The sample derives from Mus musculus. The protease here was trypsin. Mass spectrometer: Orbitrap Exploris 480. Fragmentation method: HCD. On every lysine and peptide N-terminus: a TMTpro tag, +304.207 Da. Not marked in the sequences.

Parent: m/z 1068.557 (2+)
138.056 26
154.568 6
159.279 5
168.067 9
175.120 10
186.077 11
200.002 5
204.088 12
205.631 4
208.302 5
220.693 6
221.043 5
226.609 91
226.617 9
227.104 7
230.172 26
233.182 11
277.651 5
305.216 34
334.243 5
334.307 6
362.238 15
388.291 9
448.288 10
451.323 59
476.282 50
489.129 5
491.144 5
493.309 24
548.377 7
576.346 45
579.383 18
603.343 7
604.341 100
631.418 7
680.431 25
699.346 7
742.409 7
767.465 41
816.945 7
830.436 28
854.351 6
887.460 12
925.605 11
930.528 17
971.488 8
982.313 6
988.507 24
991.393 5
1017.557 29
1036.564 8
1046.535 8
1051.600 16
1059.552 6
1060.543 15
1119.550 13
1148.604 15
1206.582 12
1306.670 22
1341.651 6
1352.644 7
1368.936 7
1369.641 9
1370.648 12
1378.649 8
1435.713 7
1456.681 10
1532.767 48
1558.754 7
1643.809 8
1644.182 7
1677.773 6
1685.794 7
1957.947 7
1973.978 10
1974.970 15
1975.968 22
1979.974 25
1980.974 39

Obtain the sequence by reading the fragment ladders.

The precursor m/z of 1068.557 at charge 2+ translates to a neutral mass of 2135.099 Da.

y ladder, starting at 19.018 for water plus a proton, read from the C-terminus:
y1 451.323: +432.305 = K(+304.21)
y2 579.383: +128.060 = Q
y3 680.431: +101.048 = T
y4 767.465: +87.034 = S
y5 930.528: +163.063 = Y
y6 1017.557: +87.029 = S
y7 1148.604: +131.047 = M
y9 1306.670: +158.066 = possibly A + S, or G + T
y10 1435.713: +129.043 = E
y11 1532.767: +97.054 = P
Mass difference, last y ion to MH+: 603.34 = residues left unassigned

b-ion series, N-terminus onward, starting at 1.007 (a proton):
b1 362.238: +361.231 = G with the terminal +304.21
b2 476.282: +114.044 = N
b3 604.341: +128.059 = Q
b5 830.436: +226.095 = possibly E + P
b6 887.460: +57.024 = G
b7 988.507: +101.047 = T
b8 1119.550: +131.043 = M
b9 1206.582: +87.032 = S
b10 1369.641: +163.059 = Y
b11 1456.681: +87.040 = S
b13 1685.794: +229.113 = possibly Q + T
From the last b ion to the whole peptide (MH+ - H2O): 432.30 = K(+304.21)

Match = GNQPEGTMSYSTQK, mass (calc.) = 2135.081 Da.

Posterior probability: 99%
Peak annotations: b3 (604.341), y1 (451.323), b2 (476.282), y11 (1532.767), a3 (576.346), y4 (767.465), intact tag (305.216), y6 (1017.557), b5 (830.436), y3 (680.431), b7 (988.507), y9 (1306.670), y2 (579.383), y5 (930.528), b1 (362.238), y7 (1148.604), b8 (1119.550), b9 (1206.582), b6 (887.460), b10 iso1 (1370.648), a2 (448.288), b11 (1456.681), b10 (1369.641), b7-17 (971.488), y12-17 (1643.809), PE internal (227.104), b13 (1685.794), y10 (1435.713), a10 (1341.651), parent-18^2 (1059.552), a1 (334.243)